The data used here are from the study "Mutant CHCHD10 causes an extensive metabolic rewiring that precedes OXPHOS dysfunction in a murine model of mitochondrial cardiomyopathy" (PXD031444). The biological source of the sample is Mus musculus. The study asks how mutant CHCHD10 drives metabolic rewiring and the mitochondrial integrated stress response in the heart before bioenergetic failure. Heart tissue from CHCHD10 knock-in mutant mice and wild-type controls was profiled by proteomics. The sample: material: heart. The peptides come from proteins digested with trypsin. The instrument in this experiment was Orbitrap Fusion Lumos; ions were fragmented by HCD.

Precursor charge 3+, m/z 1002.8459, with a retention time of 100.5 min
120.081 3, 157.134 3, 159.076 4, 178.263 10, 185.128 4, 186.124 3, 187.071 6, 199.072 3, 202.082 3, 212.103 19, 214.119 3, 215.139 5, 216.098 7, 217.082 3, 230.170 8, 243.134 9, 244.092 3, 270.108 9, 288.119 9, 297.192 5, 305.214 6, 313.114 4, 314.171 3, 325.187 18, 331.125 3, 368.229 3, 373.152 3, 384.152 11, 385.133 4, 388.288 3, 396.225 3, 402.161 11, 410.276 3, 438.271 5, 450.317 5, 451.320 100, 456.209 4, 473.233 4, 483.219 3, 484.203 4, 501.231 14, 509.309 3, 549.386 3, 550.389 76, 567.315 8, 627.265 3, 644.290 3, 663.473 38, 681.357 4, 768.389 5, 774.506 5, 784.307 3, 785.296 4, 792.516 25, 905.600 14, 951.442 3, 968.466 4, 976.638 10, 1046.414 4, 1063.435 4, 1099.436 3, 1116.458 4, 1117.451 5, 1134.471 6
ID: DATNVGDEGGFAPNILENSEALELVK(tmtpro) (high)
Elemental formula: C124[13C]7H209N31[15N]2O47 | Monoisotopic mass: 3005.5154 Da | Precursor mass error: +0.2 ppm | Backbone bonds with an ion: 12 of 25 | Protein: Gamma-enolase (Eno2, P17183)
Fragment annotation:
y1: 451.320
y2: 550.389
y3: 663.473
y4: 792.516
int. PN: 212.103
int. PNI: 325.187
b5: 501.231
y5: 905.600
b4: 402.161
b4-H2O: 384.152
y6: 976.638
b3: 288.119
int. LE: 243.134
b3-H2O: 270.108
int. PNILE: 567.315
int. TN: 216.098
b2: 187.071
intact tag: 305.214
b12: 1134.471
int. PNIL: 438.271
b12-NH3: 1117.451
int. LE-CO: 215.139
y4-H2O: 774.506
int. ENS-H2O: 313.114
int. PNILEN: 681.357
a2: 159.076
b11-NH3: 1046.414
b5-NH3: 484.203
int. AL: 185.128
b11: 1063.435
b8-NH3: 785.296
b4-NH3: 385.133
b12-H2O: 1116.458
a5: 473.233
int. NS: 202.082
int. NV: 214.119
int. APNI: 396.225
int. SE: 217.082
int. EAL: 314.171
b5-H2O: 483.219
int. EN: 244.092
int. SE-H2O: 199.072
int. NV-CO: 186.124
int. ENS: 331.125
b8-H2O: 784.307
int. AL-CO: 157.134
imm F: 120.081